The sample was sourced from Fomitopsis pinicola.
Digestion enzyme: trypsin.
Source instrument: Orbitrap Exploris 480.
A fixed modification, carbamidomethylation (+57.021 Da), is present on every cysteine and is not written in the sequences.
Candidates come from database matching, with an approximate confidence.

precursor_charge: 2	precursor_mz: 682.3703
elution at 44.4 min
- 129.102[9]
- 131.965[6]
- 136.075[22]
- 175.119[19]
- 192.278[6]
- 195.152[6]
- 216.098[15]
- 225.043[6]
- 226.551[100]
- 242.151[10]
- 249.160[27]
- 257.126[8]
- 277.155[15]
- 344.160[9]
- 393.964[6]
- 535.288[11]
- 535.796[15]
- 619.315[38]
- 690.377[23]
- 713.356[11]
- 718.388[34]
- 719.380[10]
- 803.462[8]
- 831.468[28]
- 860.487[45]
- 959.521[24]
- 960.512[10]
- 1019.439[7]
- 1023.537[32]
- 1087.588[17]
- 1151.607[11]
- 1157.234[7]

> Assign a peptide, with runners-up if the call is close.
YLQQLVSAQASR (99%)

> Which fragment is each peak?
m/z 619.315: y(6)+
m/z 718.388: y(7)+
m/z 831.468: y(8)+
m/z 249.160: a(2)+
m/z 959.521: y(9)+
m/z 136.075: imm. Y
m/z 175.119: y(1)+
m/z 1087.588: y(10)+
m/z 277.155: b(2)+
m/z 535.288: y(10)-H2O++